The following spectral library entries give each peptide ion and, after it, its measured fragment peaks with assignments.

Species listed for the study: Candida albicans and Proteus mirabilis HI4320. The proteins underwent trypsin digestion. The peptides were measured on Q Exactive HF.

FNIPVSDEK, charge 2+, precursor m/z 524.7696
120.081 -> 100 "imm. F" / 262.119 -> 74 "b2"
674.337 -> 47 "y6" / 217.097 -> 33
478.215 -> 29 "y4" / 245.093 -> 25 "b2-NH3"
169.134 -> 20 "int. PV-CO" / 399.188 -> 20 "int. PVSD"
276.156 -> 18 "y2" / 258.145 -> 18 "y2-H2O"
197.129 -> 14 "int. PV" / 234.124 -> 13 "a2"
577.284 -> 9 "y5" / 391.183 -> 9 "y3"
330.182 -> 8 / 129.103 -> 8 "y1-H2O"
528.229 -> 8 "int. PVSDE" / 147.113 -> 7 "y1"
175.086 -> 6 / 284.161 -> 5 "int. PVS"
130.086 -> 5 "y1-NH3" / 656.333 -> 5
332.109 -> 4 "int. SDE" / 228.065 -> 4
500.236 -> 4 / 203.066 -> 4 "int. SD"
240.134 -> 4 / 787.414 -> 4 "y7"
460.204 -> 4 "y4-H2O" / 546.240 -> 3
381.177 -> 3 / 200.140 -> 3 "int. NI-CO"
173.129 -> 2 / 172.076 -> 2
165.102 -> 2 / 228.097 -> 2
587.261 -> 2 / 429.164 -> 1
373.172 -> 1 "y3-H2O" / 302.134 -> 1 "int. VSD"
572.351 -> 1 / 510.217 -> 1
201.124 -> 1 / 431.178 -> 1 "int. VSDE"
276.124 -> 1 / 183.149 -> 1 "int. IP-CO"
210.088 -> 1 / 228.136 -> 1 "int. NI"
189.103 -> 1 / 266.150 -> 1 "int. PVS-H2O"
211.146 -> 1 "int. IP" / 155.118 -> 1
405.526 -> 1 / 334.089 -> 1
166.087 -> 1 / 140.620 -> 1
Probability: 99%

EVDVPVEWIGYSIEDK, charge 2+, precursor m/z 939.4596
136.076 -> 100 "imm. Y" / 272.172 -> 79
326.133 -> 76 "b3-H2O" / 201.123 -> 66 "a2"
183.113 -> 61 / 211.107 -> 60 "b2-H2O"
811.386 -> 53 "y7" / 326.172 -> 49 "int. PVE"
344.144 -> 48 "b3" / 169.133 -> 41 "int. VP-CO"
230.080 -> 40 / 197.129 -> 40 "int. VP"
175.119 -> 37 / 187.108 -> 34 "int. VD-CO"
129.102 -> 32 "y1-H2O" / 120.081 -> 31
147.112 -> 29 "y1" / 229.118 -> 27 "b2"
512.250 -> 27 "int. PVEW" / 1435.696 -> 25 "y12"
591.299 -> 23 "y5" / 924.468 -> 20 "y8"
302.835 -> 20 / 173.128 -> 20
265.119 -> 18 / 312.154 -> 17 "int. DVP"
311.106 -> 17 / 824.471 -> 15
159.091 -> 15 "imm. W" / 373.173 -> 15 "y3-H2O"
625.337 -> 15 "int. PVEWI" / 302.792 -> 15
627.310 -> 14 / 391.180 -> 13 "y3"
185.165 -> 13 / 247.107 -> 13
658.358 -> 13 / 755.400 -> 12
293.114 -> 12 / 215.139 -> 12 "int. IE-CO"
1325.669 -> 11 / 327.132 -> 11
408.138 -> 11 / 504.258 -> 11 "y4"
484.258 -> 11 / 183.148 -> 11
262.141 -> 11 "y2" / 294.180 -> 11
215.101 -> 11 "int. VD" / 217.135 -> 10
243.133 -> 10 "int. IE" / 260.107 -> 10
298.176 -> 10 / 227.104 -> 10
1111.554 -> 10 "y9+i" / 411.215 -> 10
141.101 -> 9 / 1678.660 -> 9
1239.596 -> 9 "y10" / 1110.560 -> 9 "y9"
263.102 -> 9 / 561.304 -> 9
300.121 -> 9 / 258.144 -> 9
Probability: 99%